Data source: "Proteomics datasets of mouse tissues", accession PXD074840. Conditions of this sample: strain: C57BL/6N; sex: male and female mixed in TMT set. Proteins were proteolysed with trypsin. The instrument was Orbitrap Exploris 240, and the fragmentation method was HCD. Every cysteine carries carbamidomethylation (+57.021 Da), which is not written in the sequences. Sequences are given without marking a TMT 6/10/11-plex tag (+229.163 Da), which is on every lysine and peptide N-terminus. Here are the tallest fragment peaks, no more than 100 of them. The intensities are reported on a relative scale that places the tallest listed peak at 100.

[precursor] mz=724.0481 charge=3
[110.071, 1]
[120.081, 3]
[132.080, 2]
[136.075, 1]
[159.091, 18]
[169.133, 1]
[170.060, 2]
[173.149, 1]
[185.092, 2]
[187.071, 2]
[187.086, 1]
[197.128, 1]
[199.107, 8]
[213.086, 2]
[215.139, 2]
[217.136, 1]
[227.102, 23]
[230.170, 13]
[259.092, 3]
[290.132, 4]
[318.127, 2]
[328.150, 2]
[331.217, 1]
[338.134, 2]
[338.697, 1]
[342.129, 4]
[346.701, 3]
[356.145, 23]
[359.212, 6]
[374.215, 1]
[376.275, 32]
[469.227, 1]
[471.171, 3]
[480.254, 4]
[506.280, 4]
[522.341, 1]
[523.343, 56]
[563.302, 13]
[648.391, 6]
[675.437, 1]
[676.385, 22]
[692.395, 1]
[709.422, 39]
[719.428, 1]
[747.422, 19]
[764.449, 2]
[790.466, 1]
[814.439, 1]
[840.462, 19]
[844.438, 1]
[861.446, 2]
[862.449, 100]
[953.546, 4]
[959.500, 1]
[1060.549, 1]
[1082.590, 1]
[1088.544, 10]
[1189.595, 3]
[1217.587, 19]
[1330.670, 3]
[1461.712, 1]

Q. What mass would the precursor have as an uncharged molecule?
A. Computed: 2169.122 Da. Method: (m/z − 1.00728) × 3.

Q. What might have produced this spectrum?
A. EFGIADPEEIMWFK
Assignment confidence: confident, 99%
Runners-up: n/a

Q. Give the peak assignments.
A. 120.081 [imm(F)] | 159.091 [imm(W)] | 185.092 [internal-DP-CO] | 187.071 [internal-AD] | 199.107 [internal-PE-CO] | 213.086 [internal-DP] | 227.102 [internal-PE] | 230.170 [cleaved tag] | 259.092 [internal-EE] | 290.132 [internal-MW-CO] | 318.127 [internal-MW] | 331.217 [a1] | 338.134 [internal-PEE-H2O] | 342.129 [internal-DPE] | 346.701 [y3-NH3++] | 356.145 [internal-PEE] | 359.212 [b1] | 376.275 [y1] | 469.227 [internal-PEEI] | 471.171 [internal-DPEE] | 506.280 [b2] | 523.343 [y2] | 563.302 [b3] | 648.391 [a4] | 676.385 [b4] | 692.395 [y3-NH3] | 709.422 [y3] | 719.428 [a5] | 747.422 [b5] | 840.462 [y4] | 844.438 [b6-H2O] | 862.449 [b6] | 953.546 [y5] | 959.500 [b7] | 1060.549 [a8] | 1082.590 [y6] | 1088.544 [b8] | 1189.595 [a9] | 1217.587 [b9] | 1330.670 [b10] | 1461.712 [b11]

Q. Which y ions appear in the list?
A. y1, y2, y3, y4, y5 and y6.

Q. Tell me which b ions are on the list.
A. b1, b2, b3, b4, b5, b6, b7, b8, b9, b10 and b11.

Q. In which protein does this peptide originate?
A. Peroxisomal acyl-coenzyme A oxidase 1 (Acox1, Q9R0H0), residues 76 to 89; it is shared, with other genes numbering 1.